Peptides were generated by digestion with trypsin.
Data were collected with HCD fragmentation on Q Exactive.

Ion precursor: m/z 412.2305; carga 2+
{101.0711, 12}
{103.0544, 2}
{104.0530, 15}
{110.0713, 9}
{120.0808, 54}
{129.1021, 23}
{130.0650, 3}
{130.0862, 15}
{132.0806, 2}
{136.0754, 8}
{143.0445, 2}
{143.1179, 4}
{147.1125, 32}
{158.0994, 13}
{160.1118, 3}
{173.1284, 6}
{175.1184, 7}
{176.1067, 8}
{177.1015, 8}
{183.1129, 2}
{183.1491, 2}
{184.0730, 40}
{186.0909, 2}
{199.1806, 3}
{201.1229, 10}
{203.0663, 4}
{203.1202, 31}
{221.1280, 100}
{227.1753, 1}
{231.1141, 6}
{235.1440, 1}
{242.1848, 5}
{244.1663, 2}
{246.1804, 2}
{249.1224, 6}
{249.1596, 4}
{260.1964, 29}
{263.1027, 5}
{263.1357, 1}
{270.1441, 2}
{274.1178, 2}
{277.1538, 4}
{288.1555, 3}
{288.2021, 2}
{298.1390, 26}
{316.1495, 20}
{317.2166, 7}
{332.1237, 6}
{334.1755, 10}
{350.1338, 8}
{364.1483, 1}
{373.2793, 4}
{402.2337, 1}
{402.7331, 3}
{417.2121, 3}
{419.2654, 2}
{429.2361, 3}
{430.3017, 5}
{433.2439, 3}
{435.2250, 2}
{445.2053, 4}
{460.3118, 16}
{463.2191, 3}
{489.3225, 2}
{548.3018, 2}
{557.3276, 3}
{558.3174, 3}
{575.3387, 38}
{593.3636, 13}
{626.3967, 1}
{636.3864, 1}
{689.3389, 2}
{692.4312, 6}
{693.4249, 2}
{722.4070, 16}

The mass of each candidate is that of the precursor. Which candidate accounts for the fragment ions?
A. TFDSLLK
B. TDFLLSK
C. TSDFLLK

A, namely TFDSLLK. In terms of matched b and y ions, the counts are 8 for A, 4 for B and 4 for C.

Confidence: very high
Peak labels:
m/z 147.1125: y1
m/z 260.1964: y2
m/z 373.2793: y3
m/z 460.3118: y4
m/z 575.3387: y5
m/z 722.4070: y6
m/z 249.1224: b2
m/z 364.1483: b3
m/z 129.1021: y1-18
m/z 130.0862: y1-17
m/z 242.1848: y2-18
m/z 557.3276: y5-18
m/z 558.3174: y5-17
m/z 231.1141: b2-18
m/z 221.1280: a2
m/z 173.1284: int. SL-28
m/z 183.1129: int. SL-18
m/z 199.1806: int. LL-28
m/z 201.1229: int. SL
m/z 203.0663: int. DS
m/z 227.1753: int. LL
m/z 263.1027: int. FD
m/z 298.1390: int. DSL-18
m/z 316.1495: int. DSL
m/z 332.1237: int. FDS-18
m/z 350.1338: int. FDS
m/z 429.2361: int. DSLL
m/z 463.2191: int. FDSL
m/z 120.0808: Imm-F